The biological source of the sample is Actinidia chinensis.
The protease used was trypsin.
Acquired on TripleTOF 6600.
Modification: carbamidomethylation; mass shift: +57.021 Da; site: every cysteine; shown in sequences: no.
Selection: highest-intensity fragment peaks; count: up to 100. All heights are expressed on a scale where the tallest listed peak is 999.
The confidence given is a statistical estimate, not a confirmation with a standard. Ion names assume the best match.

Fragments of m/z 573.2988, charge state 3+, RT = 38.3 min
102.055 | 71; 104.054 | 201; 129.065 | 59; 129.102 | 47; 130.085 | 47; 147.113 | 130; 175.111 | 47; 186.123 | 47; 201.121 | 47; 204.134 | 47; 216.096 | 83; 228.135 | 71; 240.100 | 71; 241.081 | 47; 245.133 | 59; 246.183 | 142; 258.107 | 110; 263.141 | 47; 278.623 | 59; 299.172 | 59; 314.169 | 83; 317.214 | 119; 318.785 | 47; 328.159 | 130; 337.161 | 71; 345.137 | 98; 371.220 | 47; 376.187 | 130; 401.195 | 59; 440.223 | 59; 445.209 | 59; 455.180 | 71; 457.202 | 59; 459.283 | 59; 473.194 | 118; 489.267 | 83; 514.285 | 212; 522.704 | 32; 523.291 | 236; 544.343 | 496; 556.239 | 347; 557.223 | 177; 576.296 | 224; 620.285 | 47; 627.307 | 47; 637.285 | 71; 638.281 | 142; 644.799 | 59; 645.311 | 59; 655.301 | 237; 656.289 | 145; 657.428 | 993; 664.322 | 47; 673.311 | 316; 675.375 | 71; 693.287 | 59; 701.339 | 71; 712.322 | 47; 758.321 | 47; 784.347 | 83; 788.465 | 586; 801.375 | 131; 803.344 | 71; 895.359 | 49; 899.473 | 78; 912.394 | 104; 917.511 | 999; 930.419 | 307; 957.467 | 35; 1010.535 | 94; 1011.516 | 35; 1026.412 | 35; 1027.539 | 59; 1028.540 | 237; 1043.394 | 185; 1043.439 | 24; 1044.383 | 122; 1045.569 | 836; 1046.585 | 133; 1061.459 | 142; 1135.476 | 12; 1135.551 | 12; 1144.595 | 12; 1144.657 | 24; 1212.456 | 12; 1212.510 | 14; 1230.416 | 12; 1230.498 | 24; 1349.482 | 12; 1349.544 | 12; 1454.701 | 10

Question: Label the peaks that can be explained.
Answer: 102.055 [immonium E] | 104.054 [immonium M] | 129.102 [y1-H2O+] | 130.085 [y1-NH3+] | 147.113 [y1+] | 201.121 [int. TV] | 216.096 [b2+] | 228.135 [int. VQ] | 240.100 [int. EQ-H2O] | 245.133 [int. ML] | 246.183 [y2+] | 258.107 [int. EQ] | 299.172 [int. NLA] | 317.214 [y3+] | 345.137 [b3+] | 455.180 [b4-H2O+] | 473.194 [b4+] | 514.285 [y9-H2O++] | 523.291 [y9++] | 544.343 [y5+] | 556.239 [b5-H2O+] | 557.223 [b5-NH3+] | 655.301 [b6-H2O+] | 656.289 [b6-NH3+] | 657.428 [y6+] | 673.311 [b6+] | 784.347 [b7-NH3+] | 788.465 [y7+] | 801.375 [b7+] | 912.394 [b8-H2O+] | 917.511 [y8+] | 930.419 [b8+] | 1028.540 [y9-NH3+] | 1043.439 [b9-H2O+] | 1045.569 [y9+] | 1061.459 [b9+] | 1144.657 [y10+] | 1454.701 [b13-H2O+]

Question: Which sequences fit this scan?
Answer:
  TNEQTVQEMLNLAVK - 0.99

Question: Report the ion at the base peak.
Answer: mz=917.511; ion=y8+; description=the last 8 residues (EMLNLAVK), charge 1+

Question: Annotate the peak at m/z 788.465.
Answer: Peak at m/z 788.465, assigned y7+: the last 7 residues (MLNLAVK), charge 1+.

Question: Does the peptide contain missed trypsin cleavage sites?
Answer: No missed sites.